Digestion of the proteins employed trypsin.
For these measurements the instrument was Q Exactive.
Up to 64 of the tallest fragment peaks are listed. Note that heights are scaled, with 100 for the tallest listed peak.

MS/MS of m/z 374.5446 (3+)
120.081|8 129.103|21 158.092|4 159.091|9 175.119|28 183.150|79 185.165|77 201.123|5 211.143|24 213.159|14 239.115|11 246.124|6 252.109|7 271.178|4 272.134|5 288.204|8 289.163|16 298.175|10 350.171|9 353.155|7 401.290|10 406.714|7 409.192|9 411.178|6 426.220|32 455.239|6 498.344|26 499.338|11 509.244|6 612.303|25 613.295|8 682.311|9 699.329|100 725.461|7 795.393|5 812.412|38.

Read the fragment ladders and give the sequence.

The 3+ precursor ion, m/z 374.5446, has neutral mass 1120.612 Da.

y ladder, starting at 19.018 for water plus a proton, read from the C-terminus:
y1 175.119: +156.101 = R
y2 289.163: +114.044 = N
y3 426.220: +137.057 = H
y4 612.303: +186.083 = W
y5 699.329: +87.026 = S
y6 812.412: +113.083 = L/I
Last y -> MH+ (whole peptide): 309.21 = an unresolved gap

From these steps alone: [309.21 Da]LSWHNR. I and L are not distinguished.

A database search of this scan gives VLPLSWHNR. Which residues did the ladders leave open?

309.21: VLP, 309.205 by calculation
Calculated mass 1120.614 Da; observed 1120.612 Da.

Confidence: almost certain, 99%
Marked peaks: 158.09 is y1-NH3, 159.09 is imm. W, 175.12 is y1, 183.15 is int. LP-CO, 185.17 is a2, 201.12 is int. LS, 211.14 is int. LP, 213.16 is b2, 252.11 is int. HN, 272.13 is y2-NH3, 289.16 is y2, 298.18 is int. PLS, 350.17 is y5^2+, 406.71 is y6^2+, 409.19 is y3-NH3, 411.18 is int. SWH, 426.22 is y3, 455.24 is y7^2+, 612.30 is y4, 682.31 is y5-NH3, 699.33 is y5, 795.39 is y6-NH3, 812.41 is y6